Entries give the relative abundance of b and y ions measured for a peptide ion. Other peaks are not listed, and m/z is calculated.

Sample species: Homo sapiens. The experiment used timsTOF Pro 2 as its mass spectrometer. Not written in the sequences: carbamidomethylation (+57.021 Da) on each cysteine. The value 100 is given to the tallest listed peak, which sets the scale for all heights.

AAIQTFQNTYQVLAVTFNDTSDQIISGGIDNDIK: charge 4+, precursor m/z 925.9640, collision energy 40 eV
- 375.224/58.0 <y3>
- 384.224/63.6 <b4>
- 489.267/47.7 <y4>
- 604.294/43.0 <y5>
- 632.340/49.5 <b6>
- 636.843/100.0 <y12++>
- 717.378/21.5 <y6>
- 774.399/26.2 <y7>
- 831.421/42.1 <y8>
- 918.453/50.5 <y9>
- 975.489/10.3 <b9>
- 1026.990/92.5 <y19++>
- 1031.537/16.8 <y10>
- 1112.042/43.9 <y21++>
- 1144.621/35.5 <y11>

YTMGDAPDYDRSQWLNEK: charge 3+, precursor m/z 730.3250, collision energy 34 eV
- 390.198/51.0 <y3>
- 568.207/41.0 <b5>
- 588.294/78.0 <y9++>
- 669.826/40.0 <y10++>
- 689.362/66.0 <y5>
- 775.865/90.0 <y12++>
- 811.384/87.0 <y13++>
- 897.408/100.0 <y15++>
- 962.928/81.0 <y16++>
- 1013.452/66.0 <y17++>

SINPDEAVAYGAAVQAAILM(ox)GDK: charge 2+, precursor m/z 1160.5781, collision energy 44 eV
- 527.246/68.3 <b5>
- 579.281/63.3 <y5>
- 656.289/93.3 <b6>
- 763.402/100.0 <y7>
- 826.394/51.7 <b8>
- 897.431/61.7 <b9>
- 962.498/35.0 <y9>
- 1060.495/45.0 <b10>
- 1061.566/68.3 <y10>
- 1132.603/43.3 <y11>
- 1260.662/15.0 <y13>
- 1486.717/75.0 <b15>
- 1494.762/65.0 <y15>

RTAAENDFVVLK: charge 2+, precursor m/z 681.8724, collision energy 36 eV
- 260.197/76.3 <y2>
- 359.265/100.0 <y3>
- 400.230/65.8 <b4>
- 458.334/73.7 <y4>
- 643.316/50.0 <b6>
- 758.343/13.2 <b7>
- 834.472/64.5 <y7>
- 905.411/32.9 <b8>
- 1004.480/61.9 <b9>
- 1103.548/26.3 <b10>
- 1206.636/69.7 <y11>

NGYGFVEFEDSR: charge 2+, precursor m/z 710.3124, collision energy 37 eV
- 262.151/62.3 <y2>
- 335.135/64.6 <b3>
- 377.178/49.7 <y3>
- 392.156/43.4 <b4>
- 506.221/26.3 <y4>
- 539.225/5.7 <b5>
- 653.289/58.8 <y5>
- 767.336/35.4 <b7>
- 782.332/100.0 <y6>
- 881.400/28.6 <y7>
- 1028.468/21.1 <y8>
- 1085.490/60.6 <y9>
- 1248.553/12.0 <y10>

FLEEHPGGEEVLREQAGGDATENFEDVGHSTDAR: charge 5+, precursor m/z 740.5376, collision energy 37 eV
- 246.156/80.4 <y2>
- 372.175/96.2 <y7++>
- 390.202/33.6 <b3>
- 421.709/89.7 <y8++>
- 543.744/66.4 <y10++>
- 549.263/51.4 <y5>
- 617.278/58.9 <y11++>
- 656.304/38.3 <b5>
- 674.300/44.8 <y12++>
- 686.322/56.1 <y6>
- 738.821/9.3 <y13++>
- 743.343/32.7 <y7>
- 747.373/100.0 <b13++>
- 753.357/57.0 <b6>
- 789.345/81.3 <y14++>
- 824.864/29.9 <y15++>
- 842.411/33.6 <y8>
- 867.400/8.4 <b8>
- 939.953/43.0 <b17++>
- 957.438/8.4 <y9>
- 968.463/98.1 <b18++>
- 1061.495/49.5 <b20++>
- 1086.481/51.4 <y10>
- 1112.019/55.1 <b21++>
- 1125.485/69.1 <b10>

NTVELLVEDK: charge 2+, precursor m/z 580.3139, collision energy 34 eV
- 262.140/100.0 <y2>
- 391.182/65.0 <y3>
- 490.251/43.3 <y4>
- 603.335/48.3 <y5>
- 716.419/53.3 <y6>
- 845.461/53.3 <y7>
- 944.530/42.5 <y8>

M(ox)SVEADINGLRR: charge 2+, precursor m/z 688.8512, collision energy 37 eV
- 334.143/65.0 <b3>
- 463.186/77.0 <b4>
- 615.369/49.0 <y5>
- 649.250/88.0 <b6>
- 728.453/54.0 <y6>
- 843.480/100.0 <y7>
- 914.517/57.0 <y8>
- 1043.559/29.0 <y9>
- 1202.583/40.0 <b11>

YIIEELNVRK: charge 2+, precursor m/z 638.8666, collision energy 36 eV
- 277.155/100.0 <b2>
- 516.325/23.3 <y4>
- 629.409/27.2 <y5>
- 758.452/69.9 <y6>
- 887.495/54.3 <y7>
- 1000.579/46.6 <y8>
- 1113.663/29.1 <y9>

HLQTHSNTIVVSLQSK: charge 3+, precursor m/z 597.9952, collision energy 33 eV
- 234.145/49.4 <y2>
- 251.150/31.9 <b2>
- 309.161/50.0 <b5++>
- 352.677/63.1 <b6++>
- 362.203/43.8 <y3>
- 379.209/39.4 <b3>
- 409.699/46.9 <b7++>
- 460.223/70.0 <b8++>
- 475.287/30.6 <y4>
- 480.257/41.9 <b4>
- 516.765/90.6 <b9++>
- 562.320/52.5 <y5>
- 566.299/96.9 <b10++>
- 615.833/74.4 <b11++>
- 617.315/29.4 <b5>
- 659.349/28.8 <b12++>
- 661.388/84.4 <y6>
- 704.347/35.0 <b6>
- 760.456/100.0 <y7>
- 771.418/36.9 <y14++>
- 873.540/28.8 <y8>
- 919.438/24.4 <b8>
- 974.588/6.2 <y9>
- 1032.522/18.1 <b9>
- 1088.631/25.0 <y10>
- 1131.591/14.4 <b10>
- 1175.663/8.1 <y11>

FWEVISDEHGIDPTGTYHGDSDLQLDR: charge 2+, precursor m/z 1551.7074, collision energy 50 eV
- 334.155/51.1 <b2>
- 846.432/70.2 <y7>
- 877.409/97.9 <b7>
- 1200.532/19.2 <b10>
- 1674.772/100.0 <y15>

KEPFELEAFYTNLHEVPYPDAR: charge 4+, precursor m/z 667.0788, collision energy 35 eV
- 246.156/100.0 <y2>
- 458.236/91.6 <y4>
- 502.266/47.3 <b4>
- 542.265/68.7 <y9++>
- 621.299/29.8 <y5>
- 631.309/32.8 <b5>
- 706.352/46.6 <y12++>
- 718.352/47.3 <y6>
- 744.393/71.0 <b6>
- 787.884/93.1 <y13++>
- 817.420/31.3 <y7>
- 861.418/7.6 <y14++>
- 873.435/48.1 <b7>
- 896.936/36.6 <y15++>
- 944.472/6.9 <b8>
- 946.463/51.1 <y8>
- 1083.522/6.9 <y9>
- 1091.541/18.3 <b9>
- 1196.606/16.0 <y10>
- 1210.576/16.8 <b20++>